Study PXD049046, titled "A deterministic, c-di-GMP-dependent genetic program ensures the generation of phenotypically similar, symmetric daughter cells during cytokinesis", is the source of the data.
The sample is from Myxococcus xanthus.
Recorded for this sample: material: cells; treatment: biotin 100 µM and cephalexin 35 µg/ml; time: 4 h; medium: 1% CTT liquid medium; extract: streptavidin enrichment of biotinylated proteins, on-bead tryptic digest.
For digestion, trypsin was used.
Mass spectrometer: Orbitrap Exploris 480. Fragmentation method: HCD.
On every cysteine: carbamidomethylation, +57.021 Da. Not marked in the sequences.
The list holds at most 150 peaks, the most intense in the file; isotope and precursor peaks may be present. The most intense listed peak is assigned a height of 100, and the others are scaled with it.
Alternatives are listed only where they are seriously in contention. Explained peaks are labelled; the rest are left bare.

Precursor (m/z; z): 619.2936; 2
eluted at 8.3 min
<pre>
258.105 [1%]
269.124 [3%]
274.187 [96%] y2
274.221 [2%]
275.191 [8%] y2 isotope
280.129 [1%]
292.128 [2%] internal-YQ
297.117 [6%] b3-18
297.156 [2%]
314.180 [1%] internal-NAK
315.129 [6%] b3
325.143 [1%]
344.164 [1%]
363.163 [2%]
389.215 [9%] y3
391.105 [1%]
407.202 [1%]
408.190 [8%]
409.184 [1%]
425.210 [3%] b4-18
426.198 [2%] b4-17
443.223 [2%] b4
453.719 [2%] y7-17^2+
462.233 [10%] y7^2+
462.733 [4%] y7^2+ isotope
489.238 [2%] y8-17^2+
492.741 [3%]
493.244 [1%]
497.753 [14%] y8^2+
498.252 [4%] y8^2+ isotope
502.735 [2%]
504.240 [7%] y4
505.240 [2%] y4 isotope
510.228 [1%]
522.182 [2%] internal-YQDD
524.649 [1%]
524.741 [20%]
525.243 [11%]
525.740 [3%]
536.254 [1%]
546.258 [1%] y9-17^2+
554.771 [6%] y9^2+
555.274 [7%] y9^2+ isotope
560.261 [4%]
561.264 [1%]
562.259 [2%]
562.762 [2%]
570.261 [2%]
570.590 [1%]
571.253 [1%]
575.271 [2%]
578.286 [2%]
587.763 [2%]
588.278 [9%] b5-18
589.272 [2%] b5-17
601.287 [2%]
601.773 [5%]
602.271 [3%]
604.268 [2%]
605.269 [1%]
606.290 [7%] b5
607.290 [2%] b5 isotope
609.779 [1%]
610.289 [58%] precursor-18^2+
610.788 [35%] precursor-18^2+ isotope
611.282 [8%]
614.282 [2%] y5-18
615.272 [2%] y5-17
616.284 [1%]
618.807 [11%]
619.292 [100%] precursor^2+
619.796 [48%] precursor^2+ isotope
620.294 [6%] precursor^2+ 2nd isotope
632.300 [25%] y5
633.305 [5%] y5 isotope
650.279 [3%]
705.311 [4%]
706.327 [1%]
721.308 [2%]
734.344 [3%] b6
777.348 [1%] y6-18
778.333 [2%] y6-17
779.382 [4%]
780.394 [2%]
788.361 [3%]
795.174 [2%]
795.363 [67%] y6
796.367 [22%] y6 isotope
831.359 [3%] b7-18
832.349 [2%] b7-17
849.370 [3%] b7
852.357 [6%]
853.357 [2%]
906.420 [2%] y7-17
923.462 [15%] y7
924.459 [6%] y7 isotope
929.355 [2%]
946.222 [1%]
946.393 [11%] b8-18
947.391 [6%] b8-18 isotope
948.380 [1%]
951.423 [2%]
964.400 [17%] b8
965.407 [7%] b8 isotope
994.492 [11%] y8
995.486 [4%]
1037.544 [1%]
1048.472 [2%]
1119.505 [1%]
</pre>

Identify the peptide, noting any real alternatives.
#1 ENAKYQDDVR (99%)